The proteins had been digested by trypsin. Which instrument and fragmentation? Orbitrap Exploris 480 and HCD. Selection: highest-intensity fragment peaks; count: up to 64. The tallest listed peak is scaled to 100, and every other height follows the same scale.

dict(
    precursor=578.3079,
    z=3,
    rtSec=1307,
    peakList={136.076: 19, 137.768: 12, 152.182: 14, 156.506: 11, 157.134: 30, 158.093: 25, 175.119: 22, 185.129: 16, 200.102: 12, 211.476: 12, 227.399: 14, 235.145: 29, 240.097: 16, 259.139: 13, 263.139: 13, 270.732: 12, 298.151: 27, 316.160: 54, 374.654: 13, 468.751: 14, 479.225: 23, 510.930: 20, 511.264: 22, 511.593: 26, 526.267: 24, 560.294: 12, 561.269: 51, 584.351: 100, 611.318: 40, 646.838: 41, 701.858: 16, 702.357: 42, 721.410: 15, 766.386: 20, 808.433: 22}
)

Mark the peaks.
y1 +R at 175.119, y5 at 584.351, y6 +H at 721.410, y8(2+) +QS at 468.751, y9(2+) +D at 526.267, y11(2+) +GI at 611.318, y12(2+) +A at 646.838, b2 +LA at 185.129, y1-NH3 at 158.093, y13-H2O(2+) at 701.858, y13-NH3(2+) at 702.357, y14-NH3(2+) at 766.386, a2 at 157.134, int. AQ at 200.102

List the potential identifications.
LAQQAGIDQSHPALQR (confidence 0.99)